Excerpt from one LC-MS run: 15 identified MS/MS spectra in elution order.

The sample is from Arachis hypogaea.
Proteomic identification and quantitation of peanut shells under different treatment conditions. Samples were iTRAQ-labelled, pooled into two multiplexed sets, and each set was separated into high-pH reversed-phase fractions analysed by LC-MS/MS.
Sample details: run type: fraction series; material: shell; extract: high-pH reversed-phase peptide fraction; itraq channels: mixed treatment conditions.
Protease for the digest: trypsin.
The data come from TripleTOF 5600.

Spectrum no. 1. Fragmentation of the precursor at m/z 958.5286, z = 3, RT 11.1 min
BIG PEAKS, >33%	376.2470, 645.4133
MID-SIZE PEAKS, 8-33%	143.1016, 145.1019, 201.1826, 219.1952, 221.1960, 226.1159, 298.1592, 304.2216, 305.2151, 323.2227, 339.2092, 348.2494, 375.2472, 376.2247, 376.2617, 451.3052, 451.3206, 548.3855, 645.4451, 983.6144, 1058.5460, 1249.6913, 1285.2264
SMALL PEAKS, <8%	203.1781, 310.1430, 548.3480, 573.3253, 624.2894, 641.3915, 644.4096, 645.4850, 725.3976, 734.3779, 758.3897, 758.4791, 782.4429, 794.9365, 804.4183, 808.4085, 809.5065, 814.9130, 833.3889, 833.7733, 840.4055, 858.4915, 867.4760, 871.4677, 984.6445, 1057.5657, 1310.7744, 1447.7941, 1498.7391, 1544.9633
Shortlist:
  [+304.2054]-APPAPARPAGAQSSPTEPQLPPK[+304.2054] (prob. 90%)
Modified residues: an iTRAQ 8-plex tag on the N-terminus and an iTRAQ 8-plex tag on K23; Elemental formula: C114[13C]14H209N35[15N]2O37; Calculated mass: 2872.6020 Da; Matched intensity: 48%
Ion assignments:
  226.12 int(PQ)
  305.22 cleaved tag
  323.22 y3 2+
  339.21 int(PQL)
  348.25 a1
  376.25 b1
  451.32 y1
  548.39 y2
  641.39 b4
  645.41 y3
  734.38 y11-NH3 2+
  758.48 y4
  782.44 b14 2+
  809.51 b6
  983.61 y6
  1058.55 b19 2+
  1249.69 y22 2+
  1310.77 y9

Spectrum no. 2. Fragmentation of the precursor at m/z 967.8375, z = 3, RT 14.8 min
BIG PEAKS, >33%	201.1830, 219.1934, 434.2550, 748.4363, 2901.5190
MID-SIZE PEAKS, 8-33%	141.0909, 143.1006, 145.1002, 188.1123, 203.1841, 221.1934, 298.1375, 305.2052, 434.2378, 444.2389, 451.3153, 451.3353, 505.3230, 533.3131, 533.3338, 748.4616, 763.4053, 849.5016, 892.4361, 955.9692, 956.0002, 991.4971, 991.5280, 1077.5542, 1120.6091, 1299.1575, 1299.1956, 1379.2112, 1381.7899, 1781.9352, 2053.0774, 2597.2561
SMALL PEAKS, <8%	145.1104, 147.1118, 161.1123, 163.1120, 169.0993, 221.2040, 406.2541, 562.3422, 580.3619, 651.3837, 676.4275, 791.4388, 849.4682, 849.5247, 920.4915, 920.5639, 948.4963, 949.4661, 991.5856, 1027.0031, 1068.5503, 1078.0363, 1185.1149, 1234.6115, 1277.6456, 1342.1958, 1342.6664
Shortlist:
  [+304.2054]-EVTEEGK[+304.2054]AEAEEAATPAEK[+304.2054] (prob. 99%)
Modified residues: an iTRAQ 8-plex tag on the N-terminus, an iTRAQ 8-plex tag on K7 and an iTRAQ 8-plex tag on K19; Elemental formula: C103[13C]21H205N30[15N]3O45; Calculated mass: 2900.5383 Da; Matched intensity: 48%
Ion assignments:
  298.14 int(PAE)
  406.25 a1
  434.26 b1
  451.32 y1
  505.32 a2
  533.33 b2
  562.34 y2-H2O
  580.36 y2
  651.38 y3
  748.46 y4
  763.41 b4
  791.44 b9 2+
  849.50 y5
  892.44 b5
  920.56 y6
  949.47 b6
  956.00 b12 2+
  991.50 b13 2+
  991.59 y7
  1027.00 b14 2+
  1068.55 b15-H2O 2+
  1077.55 b15 2+
  1120.61 y8
  1185.11 y17 2+
  1234.61 y18 2+
  1381.79 b7
  1781.94 b11
  2053.08 b14
  2901.52 precursor

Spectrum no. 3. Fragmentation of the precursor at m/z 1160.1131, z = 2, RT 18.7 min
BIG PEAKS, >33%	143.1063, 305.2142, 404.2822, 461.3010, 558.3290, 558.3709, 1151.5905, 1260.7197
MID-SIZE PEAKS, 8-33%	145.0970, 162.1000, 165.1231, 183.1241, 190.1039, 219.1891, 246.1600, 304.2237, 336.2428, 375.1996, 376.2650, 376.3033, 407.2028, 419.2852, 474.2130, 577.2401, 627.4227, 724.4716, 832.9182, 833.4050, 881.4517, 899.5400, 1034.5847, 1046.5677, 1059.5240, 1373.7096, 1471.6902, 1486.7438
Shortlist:
  [+304.2054]-VGPPPPPSGGLPGTLNSDEAR (prob. 90%)
Modified residues: an iTRAQ 8-plex tag on the N-terminus; Elemental formula: C94[13C]7H163N28[15N]O33; Calculated mass: 2318.2173 Da; Matched intensity: 56%
Ion assignments:
  246.16 y2
  305.21 cleaved tag
  375.20 y3
  404.28 b1
  461.30 b2
  558.37 b3
  577.24 y5
  832.92 y17 2+
  881.45 y18 2+
  1059.52 y10
  1151.59 precursor-NH3 2+
  1260.72 b11
  1373.71 y14

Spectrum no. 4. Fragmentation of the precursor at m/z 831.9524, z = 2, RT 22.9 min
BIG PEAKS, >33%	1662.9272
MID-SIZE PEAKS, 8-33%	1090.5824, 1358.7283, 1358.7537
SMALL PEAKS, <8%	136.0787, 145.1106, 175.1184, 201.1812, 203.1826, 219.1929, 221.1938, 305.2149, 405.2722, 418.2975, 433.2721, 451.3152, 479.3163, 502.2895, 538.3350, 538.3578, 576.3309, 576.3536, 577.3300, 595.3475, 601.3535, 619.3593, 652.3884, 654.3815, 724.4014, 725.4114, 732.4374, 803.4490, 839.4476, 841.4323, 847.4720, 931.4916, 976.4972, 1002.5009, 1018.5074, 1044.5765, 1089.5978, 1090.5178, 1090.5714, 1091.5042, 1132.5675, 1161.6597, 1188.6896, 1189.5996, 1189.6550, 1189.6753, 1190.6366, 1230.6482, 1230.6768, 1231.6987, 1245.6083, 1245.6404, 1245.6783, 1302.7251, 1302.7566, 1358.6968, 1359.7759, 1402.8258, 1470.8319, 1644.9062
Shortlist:
  [+304.2054]-QSVLGAITSAQQR (prob. 90%)
Modified residues: an iTRAQ 8-plex tag on the N-terminus; Elemental formula: C63[13C]7H123N22[15N]O23; Calculated mass: 1661.9367 Da; Matched intensity: 46%
Ion assignments:
  175.12 y1
  305.21 cleaved tag
  405.27 a1
  433.27 b1
  502.29 y4
  601.35 b3-H2O
  619.36 b3
  732.44 b4
  803.45 y7
  931.49 y9
  1044.58 y10
  1161.66 b9
  1230.68 y12
  1231.70 y12 M+1
  1470.83 b12-H2O
  1662.93 precursor

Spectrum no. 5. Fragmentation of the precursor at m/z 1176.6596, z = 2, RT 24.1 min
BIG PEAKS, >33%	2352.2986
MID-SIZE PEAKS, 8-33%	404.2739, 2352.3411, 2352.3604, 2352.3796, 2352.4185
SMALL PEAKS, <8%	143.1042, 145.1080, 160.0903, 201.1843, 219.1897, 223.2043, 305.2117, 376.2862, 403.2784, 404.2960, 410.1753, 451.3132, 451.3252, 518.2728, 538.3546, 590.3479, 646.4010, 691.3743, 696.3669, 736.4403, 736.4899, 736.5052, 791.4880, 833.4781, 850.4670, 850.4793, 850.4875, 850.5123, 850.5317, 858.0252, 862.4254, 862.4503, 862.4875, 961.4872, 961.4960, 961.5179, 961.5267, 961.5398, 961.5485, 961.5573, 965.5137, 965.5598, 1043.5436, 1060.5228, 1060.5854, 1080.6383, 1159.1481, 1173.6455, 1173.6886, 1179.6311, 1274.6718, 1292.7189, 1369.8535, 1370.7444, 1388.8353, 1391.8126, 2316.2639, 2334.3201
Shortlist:
  [+304.2054]-VGETGNVVLTIDNPTSK[+304.2054] (prob. 99%)
Modified residues: an iTRAQ 8-plex tag on the N-terminus and an iTRAQ 8-plex tag on K17; Elemental formula: C88[13C]14H174N26[15N]2O34; Calculated mass: 2351.3158 Da; Matched intensity: 51%; Source protein: Patellin-3 (Ahy_A03g012295, A0A445DT01); Residues: 500-516
Ion assignments:
  305.21 cleaved tag
  376.29 a1
  404.27 b1
  451.31 y1
  538.35 y2
  590.35 b3
  691.37 b4
  736.44 y4
  833.48 y5-NH3
  850.49 y5
  862.45 b6
  961.53 b7
  965.51 y6
  1043.54 b8-NH3
  1060.59 b8
  1173.69 b9
  1179.63 y8
  1274.67 b10
  1292.72 y9
  1369.85 b11-H2O
  1370.74 b11-NH3
  1391.81 y10
  2352.30 precursor

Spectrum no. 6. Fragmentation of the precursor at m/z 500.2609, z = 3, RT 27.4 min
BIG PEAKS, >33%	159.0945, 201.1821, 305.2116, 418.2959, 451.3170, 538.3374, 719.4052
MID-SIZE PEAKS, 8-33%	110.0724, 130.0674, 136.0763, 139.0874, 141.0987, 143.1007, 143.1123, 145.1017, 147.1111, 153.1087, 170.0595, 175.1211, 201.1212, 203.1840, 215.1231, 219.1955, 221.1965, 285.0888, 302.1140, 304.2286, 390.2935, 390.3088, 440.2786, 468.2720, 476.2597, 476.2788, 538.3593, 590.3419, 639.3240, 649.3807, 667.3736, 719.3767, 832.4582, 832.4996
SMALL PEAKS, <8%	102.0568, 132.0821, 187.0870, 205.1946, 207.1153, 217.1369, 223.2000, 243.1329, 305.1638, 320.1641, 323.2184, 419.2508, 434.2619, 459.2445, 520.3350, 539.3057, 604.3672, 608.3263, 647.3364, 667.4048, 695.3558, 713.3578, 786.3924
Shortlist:
  [+304.2054]-YASSFYGPFR (prob. 99%)
Modified residues: an iTRAQ 8-plex tag on the N-terminus; Elemental formula: C65[13C]7H99N16[15N]O18; Calculated mass: 1497.7559 Da; Matched intensity: 20%
Ion assignments:
  136.08 imm Y
  175.12 y1
  305.16 y2-NH3
  305.21 cleaved tag
  320.16 y5 2+
  419.25 y3
  440.28 a1
  459.24 y4-NH3
  468.27 b1
  476.26 y4
  539.31 b2
  608.33 b3-H2O
  639.32 y5
  695.36 b4-H2O
  713.36 b4
  786.39 y6

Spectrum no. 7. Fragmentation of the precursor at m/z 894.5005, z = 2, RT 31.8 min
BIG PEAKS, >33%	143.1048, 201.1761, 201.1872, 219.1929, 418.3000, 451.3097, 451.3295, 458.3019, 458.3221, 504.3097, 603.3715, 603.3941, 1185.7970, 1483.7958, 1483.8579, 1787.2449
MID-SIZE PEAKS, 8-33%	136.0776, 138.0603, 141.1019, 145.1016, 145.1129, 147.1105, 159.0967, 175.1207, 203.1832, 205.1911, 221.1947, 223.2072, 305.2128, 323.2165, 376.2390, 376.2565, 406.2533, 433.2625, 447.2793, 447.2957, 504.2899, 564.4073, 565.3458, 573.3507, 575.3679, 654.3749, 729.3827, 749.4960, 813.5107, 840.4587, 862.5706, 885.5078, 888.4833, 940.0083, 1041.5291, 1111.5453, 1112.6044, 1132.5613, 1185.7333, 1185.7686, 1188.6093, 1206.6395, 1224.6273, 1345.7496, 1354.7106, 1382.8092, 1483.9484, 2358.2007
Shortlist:
  [+304.2054]-TFTGEAEALLK[+304.2054] (prob. 90%)
Modified residues: an iTRAQ 8-plex tag on the N-terminus and an iTRAQ 8-plex tag on K11; Elemental formula: C67[13C]14H134N18[15N]2O24; Calculated mass: 1787.0290 Da; Matched intensity: 14%
Ion assignments:
  305.21 cleaved tag
  406.25 b1
  451.31 y1
  564.41 y2
  654.37 b3
  840.46 b5
  885.51 precursor-H2O 2+
  1111.55 b8
  1206.64 b9-H2O
  1224.63 b9
  1382.81 y10

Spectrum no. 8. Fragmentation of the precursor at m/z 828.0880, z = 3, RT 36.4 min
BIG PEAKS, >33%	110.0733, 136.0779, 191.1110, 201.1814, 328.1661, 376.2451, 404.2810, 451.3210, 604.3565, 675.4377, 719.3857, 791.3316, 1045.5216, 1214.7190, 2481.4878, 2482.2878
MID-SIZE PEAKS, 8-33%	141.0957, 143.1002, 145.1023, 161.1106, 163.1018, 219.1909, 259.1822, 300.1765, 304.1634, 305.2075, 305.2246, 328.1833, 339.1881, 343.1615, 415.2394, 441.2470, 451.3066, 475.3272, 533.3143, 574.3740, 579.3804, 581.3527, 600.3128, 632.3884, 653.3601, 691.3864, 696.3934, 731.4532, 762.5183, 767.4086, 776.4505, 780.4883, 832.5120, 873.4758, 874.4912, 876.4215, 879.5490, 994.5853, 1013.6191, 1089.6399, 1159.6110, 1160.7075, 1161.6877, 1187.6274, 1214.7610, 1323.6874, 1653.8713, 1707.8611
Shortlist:
  [+304.2054]-VEVVTPEEHLGDVIGDLNSR (prob. 90%)
Modified residues: an iTRAQ 8-plex tag on the N-terminus; Elemental formula: C100[13C]7H176N29[15N]O37; Calculated mass: 2481.3018 Da; Matched intensity: 21%
Ion assignments:
  110.07 imm H
  305.21 cleaved tag
  404.28 b1
  533.31 b2
  632.39 b3
  719.39 b10 2+
  731.45 b4
  832.51 b5
  873.48 y8
  876.42 y16 2+
  1045.52 y10
  1187.63 b8
  2482.29 precursor

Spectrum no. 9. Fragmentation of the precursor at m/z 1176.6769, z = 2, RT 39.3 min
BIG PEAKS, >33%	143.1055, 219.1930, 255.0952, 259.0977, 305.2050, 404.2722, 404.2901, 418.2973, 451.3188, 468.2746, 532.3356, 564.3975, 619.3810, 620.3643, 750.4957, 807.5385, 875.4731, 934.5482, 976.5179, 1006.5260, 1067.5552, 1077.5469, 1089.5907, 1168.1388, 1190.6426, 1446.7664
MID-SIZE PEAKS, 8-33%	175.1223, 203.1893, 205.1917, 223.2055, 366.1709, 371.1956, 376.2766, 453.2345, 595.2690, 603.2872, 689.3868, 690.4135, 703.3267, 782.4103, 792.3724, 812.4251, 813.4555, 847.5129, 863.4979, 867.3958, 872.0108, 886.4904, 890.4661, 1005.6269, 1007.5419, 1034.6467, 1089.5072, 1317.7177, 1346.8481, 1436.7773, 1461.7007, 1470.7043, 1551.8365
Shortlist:
  [+304.2054]-VQSAGQMALQQVGSVIK[+304.2054] (prob. 99%)
Modified residues: an iTRAQ 8-plex tag on the N-terminus and an iTRAQ 8-plex tag on K17; Elemental formula: C88[13C]14H178N28[15N]2O30S; Calculated mass: 2351.3456 Da; Matched intensity: 40%
Ion assignments:
  376.28 a1
  404.27 b1
  451.32 y1
  532.34 b2
  564.40 y2
  619.38 b3
  690.41 b4
  750.50 y4
  807.54 y5
  875.47 b6
  1006.53 b7
  1007.54 b7 M+1
  1034.65 y7
  1077.55 b8
  1168.14 precursor-NH3 2+
  1190.64 b9
  1346.85 y10
  1446.77 b11

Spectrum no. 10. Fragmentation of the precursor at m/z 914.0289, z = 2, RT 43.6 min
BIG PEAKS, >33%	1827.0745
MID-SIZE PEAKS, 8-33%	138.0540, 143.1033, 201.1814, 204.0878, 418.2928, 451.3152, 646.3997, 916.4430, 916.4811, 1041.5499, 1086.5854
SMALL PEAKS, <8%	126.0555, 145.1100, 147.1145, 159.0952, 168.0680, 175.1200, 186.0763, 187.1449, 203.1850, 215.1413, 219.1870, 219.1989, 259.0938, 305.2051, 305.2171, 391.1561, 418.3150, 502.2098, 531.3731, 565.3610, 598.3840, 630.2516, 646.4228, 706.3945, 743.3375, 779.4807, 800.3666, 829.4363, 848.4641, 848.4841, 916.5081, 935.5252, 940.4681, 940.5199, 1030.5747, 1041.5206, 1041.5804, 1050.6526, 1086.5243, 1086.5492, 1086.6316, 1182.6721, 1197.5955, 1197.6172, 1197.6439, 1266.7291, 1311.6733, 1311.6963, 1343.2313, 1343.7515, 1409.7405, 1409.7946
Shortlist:
  [+304.2054]-ILDMASITLNK[+304.2054] (prob. 90%)
Modified residues: an iTRAQ 8-plex tag on the N-terminus and an iTRAQ 8-plex tag on K11; Elemental formula: C67[13C]14H143N19[15N]2O23S; Calculated mass: 1826.0797 Da; Matched intensity: 36%
Ion assignments:
  418.29 b1
  451.32 y1
  531.37 b2
  565.36 y2
  646.40 b3
  779.48 y4
  848.48 b5
  935.53 b6
  1030.57 b7-H2O
  1050.65 y7
  1409.79 y10
  1827.07 precursor

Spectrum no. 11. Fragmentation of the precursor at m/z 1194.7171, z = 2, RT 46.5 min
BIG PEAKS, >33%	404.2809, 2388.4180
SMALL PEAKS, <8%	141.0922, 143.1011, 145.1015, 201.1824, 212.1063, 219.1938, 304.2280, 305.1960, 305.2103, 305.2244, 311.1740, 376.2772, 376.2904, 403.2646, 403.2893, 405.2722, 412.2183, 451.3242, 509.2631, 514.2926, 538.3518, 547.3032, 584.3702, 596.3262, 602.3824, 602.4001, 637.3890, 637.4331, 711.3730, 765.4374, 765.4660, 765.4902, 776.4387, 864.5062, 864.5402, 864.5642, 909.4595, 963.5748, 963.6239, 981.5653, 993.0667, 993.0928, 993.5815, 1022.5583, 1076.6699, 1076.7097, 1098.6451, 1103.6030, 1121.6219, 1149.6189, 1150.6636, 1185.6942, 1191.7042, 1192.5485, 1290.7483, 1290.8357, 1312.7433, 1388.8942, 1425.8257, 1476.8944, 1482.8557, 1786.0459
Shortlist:
  [+304.2054]-VPTPNVSVVDLVVQVSK[+304.2054] (prob. 99%)
Modified residues: an iTRAQ 8-plex tag on the N-terminus and an iTRAQ 8-plex tag on K17; Elemental formula: C94[13C]14H186N26[15N]2O31; Calculated mass: 2387.4249 Da; Matched intensity: 71%; Source protein: Glyceraldehyde-3-phosphate dehydrogenase (F8UX79); Residues: 304-320
Ion assignments:
  305.21 cleaved tag
  311.17 int(PNV)
  376.29 a1
  404.28 b1
  412.22 int(TPNV)
  451.32 y1
  538.35 y2
  584.37 b3-H2O
  602.38 b3
  637.39 y9-NH3 2+
  637.43 y3
  765.47 y4
  864.54 y5
  963.62 y6
  981.57 b7-H2O
  993.09 y16 2+
  993.58 y16 2+ M+1
  1076.71 y7
  1098.65 b8
  1185.69 precursor-H2O 2+
  1191.70 y8
  1290.84 y9
  1312.74 b10
  1425.83 b11
  1476.89 y11
  2388.42 precursor

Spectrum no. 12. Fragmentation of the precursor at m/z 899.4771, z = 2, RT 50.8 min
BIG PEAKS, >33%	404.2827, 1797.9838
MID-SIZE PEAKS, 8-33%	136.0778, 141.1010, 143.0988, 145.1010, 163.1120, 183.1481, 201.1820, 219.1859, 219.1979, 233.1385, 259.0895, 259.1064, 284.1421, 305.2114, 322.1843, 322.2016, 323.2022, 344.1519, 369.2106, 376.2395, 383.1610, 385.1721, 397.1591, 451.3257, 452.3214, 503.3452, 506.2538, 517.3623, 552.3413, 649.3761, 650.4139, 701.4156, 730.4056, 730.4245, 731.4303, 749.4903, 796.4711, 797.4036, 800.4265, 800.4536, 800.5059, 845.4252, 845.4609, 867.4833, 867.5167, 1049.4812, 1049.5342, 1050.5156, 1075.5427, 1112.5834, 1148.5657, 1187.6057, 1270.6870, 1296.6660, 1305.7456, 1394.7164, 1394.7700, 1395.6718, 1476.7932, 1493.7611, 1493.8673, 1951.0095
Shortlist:
  [+304.2054]-VVFVPWVETDFR (prob. 90%)
Modified residues: an iTRAQ 8-plex tag on the N-terminus; Elemental formula: C80[13C]7H128N19[15N]O21; Calculated mass: 1796.9768 Da; Matched intensity: 31%
Ion assignments:
  305.21 cleaved tag
  322.18 y2
  404.28 b1
  503.35 b2
  650.41 b3
  749.49 b4
  1049.48 y8
  1148.57 y9
  1394.72 y11
  1476.79 b10
  1797.98 precursor

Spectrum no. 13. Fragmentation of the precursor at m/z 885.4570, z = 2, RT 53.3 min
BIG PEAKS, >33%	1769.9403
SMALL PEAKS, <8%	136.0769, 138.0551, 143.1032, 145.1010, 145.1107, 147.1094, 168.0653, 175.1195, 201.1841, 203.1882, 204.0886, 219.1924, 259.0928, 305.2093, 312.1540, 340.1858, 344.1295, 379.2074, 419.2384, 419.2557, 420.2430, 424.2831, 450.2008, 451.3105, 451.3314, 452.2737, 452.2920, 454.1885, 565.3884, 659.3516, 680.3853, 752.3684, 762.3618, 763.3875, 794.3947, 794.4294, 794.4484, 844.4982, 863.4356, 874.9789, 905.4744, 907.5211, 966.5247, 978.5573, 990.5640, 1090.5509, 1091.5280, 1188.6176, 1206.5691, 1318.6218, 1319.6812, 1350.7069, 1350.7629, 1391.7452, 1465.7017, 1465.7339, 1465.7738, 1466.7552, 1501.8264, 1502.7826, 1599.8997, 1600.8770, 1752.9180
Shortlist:
  [+304.2054]-DFANLLAQVDGFR (prob. 90%)
Modified residues: an iTRAQ 8-plex tag on the N-terminus; Elemental formula: C73[13C]7H124N21[15N]O23; Calculated mass: 1768.9415 Da; Matched intensity: 46%
Ion assignments:
  175.12 y1
  305.21 cleaved tag
  379.21 y3
  420.24 b1
  752.37 b4
  905.47 y8
  978.56 b6
  1350.71 y12
  1391.75 b10
  1769.94 precursor
Looks chimeric with: [+304.2054]-FLDNLTPMDLMR [z=2] - y3 419.24, b3 680.39, y6 762.36, b4 794.43, b5 907.52

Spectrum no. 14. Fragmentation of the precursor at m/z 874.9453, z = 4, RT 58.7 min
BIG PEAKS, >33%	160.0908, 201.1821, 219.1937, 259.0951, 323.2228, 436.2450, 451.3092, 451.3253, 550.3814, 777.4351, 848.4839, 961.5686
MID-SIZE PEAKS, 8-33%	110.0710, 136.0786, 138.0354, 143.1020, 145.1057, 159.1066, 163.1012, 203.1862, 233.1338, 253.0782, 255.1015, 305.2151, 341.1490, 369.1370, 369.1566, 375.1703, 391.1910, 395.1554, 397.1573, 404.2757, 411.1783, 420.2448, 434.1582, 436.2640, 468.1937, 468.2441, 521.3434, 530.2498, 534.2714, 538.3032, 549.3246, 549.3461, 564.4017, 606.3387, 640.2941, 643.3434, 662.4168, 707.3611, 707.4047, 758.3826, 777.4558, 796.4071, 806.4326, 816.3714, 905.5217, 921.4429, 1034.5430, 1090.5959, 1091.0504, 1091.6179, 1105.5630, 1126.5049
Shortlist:
  [+304.2054]-MILDAIEQVGGIYVVTADHGNAEDMVK[+304.2054] (prob. 90%)
Modified residues: an iTRAQ 8-plex tag on the N-terminus and an iTRAQ 8-plex tag on K27; Elemental formula: C139[13C]14H250N38[15N]2O48S2; Calculated mass: 3495.8203 Da; Matched intensity: 26%
Ion assignments:
  110.07 imm H
  136.08 imm Y
  305.22 cleaved tag
  391.19 int(GGIY)
  436.25 b1
  451.33 y1
  521.34 a2
  549.35 b2
  550.38 y2
  662.42 b3
  777.46 b4
  796.41 y12 2+
  848.48 b5
  961.57 b6
  1090.60 b7

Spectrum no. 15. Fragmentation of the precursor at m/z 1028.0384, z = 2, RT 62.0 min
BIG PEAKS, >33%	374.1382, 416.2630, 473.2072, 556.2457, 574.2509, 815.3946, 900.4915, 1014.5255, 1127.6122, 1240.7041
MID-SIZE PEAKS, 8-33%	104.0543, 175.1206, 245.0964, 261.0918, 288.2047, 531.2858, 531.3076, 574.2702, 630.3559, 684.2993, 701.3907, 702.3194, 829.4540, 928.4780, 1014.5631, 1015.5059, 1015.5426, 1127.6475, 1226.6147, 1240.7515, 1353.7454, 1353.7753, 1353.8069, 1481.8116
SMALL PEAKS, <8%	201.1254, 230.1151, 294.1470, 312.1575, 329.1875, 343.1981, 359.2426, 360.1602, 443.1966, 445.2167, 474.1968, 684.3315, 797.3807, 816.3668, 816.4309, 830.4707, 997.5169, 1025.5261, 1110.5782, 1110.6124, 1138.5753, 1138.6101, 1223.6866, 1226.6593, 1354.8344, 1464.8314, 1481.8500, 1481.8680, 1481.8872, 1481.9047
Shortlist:
  [+42.0106]-AMEVTQILLNAQAVDGALR (prob. 99%)
Modified residues: acetylation on the N-terminus; Elemental formula: C88H151N25O29S; Calculated mass: 2054.0830 Da; Matched intensity: 85%
Ion assignments:
  104.05 imm M
  175.12 y1
  201.13 int(VT)
  230.12 int(TQ)
  245.10 b2
  261.09 int(ME)
  288.20 y2
  329.19 int(VTQ)
  343.20 int(TQI)
  359.24 y3
  360.16 int(MEV)
  374.14 b3
  416.26 y4
  445.22 a4
  473.21 b4
  531.29 y5
  556.25 b5-H2O
  574.25 b5
  630.36 y6
  684.30 b6-H2O
  701.39 y7
  702.32 b6
  797.38 b7-H2O
  815.39 b7
  829.45 y8
  830.47 y8 M+1
  900.49 y9
  928.48 b8
  997.52 y10-NH3
  1014.53 y10
  1015.54 y10 M+1
  1110.58 y11-NH3
  1127.61 y11
  1138.58 b10-NH3
  1223.69 y12-NH3
  1226.66 b11
  1240.70 y12
  1353.78 y13
  1464.83 y14-NH3
  1481.85 y14